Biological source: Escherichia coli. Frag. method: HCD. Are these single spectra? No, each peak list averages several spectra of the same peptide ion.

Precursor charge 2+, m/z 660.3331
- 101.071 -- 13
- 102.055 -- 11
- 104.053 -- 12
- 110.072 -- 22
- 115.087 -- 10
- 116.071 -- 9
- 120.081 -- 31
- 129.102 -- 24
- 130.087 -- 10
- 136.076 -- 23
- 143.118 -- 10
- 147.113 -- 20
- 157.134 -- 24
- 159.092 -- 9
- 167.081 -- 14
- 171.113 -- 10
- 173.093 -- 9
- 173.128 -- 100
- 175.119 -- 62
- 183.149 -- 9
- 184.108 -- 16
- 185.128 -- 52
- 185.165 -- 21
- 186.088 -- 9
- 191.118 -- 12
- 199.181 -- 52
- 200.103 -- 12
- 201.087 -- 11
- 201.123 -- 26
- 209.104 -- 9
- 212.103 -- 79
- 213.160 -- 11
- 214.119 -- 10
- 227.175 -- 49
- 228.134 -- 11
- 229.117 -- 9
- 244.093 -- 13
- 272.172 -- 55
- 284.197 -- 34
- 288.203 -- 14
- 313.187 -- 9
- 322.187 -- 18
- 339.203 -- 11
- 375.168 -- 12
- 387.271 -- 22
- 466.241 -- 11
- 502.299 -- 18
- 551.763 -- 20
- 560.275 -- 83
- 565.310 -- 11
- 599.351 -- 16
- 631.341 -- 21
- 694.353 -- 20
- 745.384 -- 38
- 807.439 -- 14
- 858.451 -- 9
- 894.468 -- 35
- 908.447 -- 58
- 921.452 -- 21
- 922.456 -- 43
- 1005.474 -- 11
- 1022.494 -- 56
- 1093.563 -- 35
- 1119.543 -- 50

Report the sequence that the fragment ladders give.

Precursor at m/z 660.3331 and 2+, hence neutral mass 1318.652 Da.

From a start of water plus a proton (19.018), the y ions read from the C-terminal end:
y1 175.119: +156.101 = R
y2 288.203: +113.084 = L/I
y3 387.271: +99.068 = V
y4 502.299: +115.028 = D
y5 631.341: +129.042 = E
y6 745.384: +114.043 = N
y7 908.447: +163.063 = Y
y8 1022.494: +114.047 = N
y9 1119.543: +97.049 = P
Going from the last y ion to the whole peptide (MH+): 200.12 = a gap, perhaps L/I + S, or T + V

Sequence with mass gaps: [gap 200.12]PNYNEDVLR. Each L may be isoleucine.

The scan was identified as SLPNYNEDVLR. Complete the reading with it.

200.12: SL, 200.116 by calculation
Its calculated mass is 1318.652 Da, and the precursor gives 1318.652.

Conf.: 0.99
Annotated peaks:
ion	m/z
y1	175.119
y2	288.203
y3	387.271
y4	502.299
y5	631.341
y6	745.384
y7	908.447
y8	1022.494
y9	1119.543
y9^2+	560.275
b2	201.123
y9-NH3^2+	551.763
a2	173.128
internal-PNY	375.168
Imm-E	102.055
Imm-Y	136.076